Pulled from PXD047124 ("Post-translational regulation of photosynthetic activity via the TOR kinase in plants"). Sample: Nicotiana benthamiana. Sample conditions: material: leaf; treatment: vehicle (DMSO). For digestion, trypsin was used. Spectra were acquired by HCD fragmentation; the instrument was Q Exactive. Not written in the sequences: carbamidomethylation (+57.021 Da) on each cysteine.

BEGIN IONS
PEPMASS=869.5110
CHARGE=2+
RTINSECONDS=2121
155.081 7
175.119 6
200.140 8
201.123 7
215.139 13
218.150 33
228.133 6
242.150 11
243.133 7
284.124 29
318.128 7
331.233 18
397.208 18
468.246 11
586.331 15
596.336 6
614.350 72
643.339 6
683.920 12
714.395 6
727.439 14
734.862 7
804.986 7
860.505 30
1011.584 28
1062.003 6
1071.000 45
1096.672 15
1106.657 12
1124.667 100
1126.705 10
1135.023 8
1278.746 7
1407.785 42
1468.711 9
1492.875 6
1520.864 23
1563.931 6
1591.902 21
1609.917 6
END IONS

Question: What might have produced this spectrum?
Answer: EIQ[Deamidated]TAVRLVLPGELAK (confidence 95%)

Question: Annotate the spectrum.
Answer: 155.081 is int. PG, 200.140 is y2-H2O, 201.123 is y2-NH3, 215.139 is a2, 218.150 is y2, 243.133 is b2, 284.124 is int. PGE, 331.233 is y3, 397.208 is int. LPGE, 468.246 is int. PGELA, 596.336 is y6-H2O, 614.350 is y6, 683.920 is y13 2+, 727.439 is y7, 804.986 is y15 2+, 860.505 is prec-H2O 2+, 1011.584 is b9, 1096.672 is a10, 1106.657 is b10-H2O, 1124.667 is b10, 1278.746 is b12, 1407.785 is b13, 1492.875 is a14, 1520.864 is b14, 1591.902 is b15